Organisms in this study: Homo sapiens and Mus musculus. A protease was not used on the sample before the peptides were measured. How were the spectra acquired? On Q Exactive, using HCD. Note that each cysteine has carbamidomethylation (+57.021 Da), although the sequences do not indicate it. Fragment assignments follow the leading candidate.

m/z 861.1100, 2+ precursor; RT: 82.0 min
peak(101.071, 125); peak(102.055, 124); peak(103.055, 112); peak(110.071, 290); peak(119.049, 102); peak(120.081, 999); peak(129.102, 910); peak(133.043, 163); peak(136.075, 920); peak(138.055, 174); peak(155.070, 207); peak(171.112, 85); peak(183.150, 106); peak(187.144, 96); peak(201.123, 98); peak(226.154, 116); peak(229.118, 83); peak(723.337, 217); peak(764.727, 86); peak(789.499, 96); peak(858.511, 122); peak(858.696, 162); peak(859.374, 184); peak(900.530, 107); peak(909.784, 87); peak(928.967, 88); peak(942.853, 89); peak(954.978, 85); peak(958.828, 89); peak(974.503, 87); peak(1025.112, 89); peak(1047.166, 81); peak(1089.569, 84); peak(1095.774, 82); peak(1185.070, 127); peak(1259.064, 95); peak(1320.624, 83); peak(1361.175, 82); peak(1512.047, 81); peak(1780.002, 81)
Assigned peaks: y1-H2O 129.10; b2 226.15
Candidate sequences:
* KPIKVKKRRRKRK (prob. 60%)
Measured neutral mass: 1720.205 Da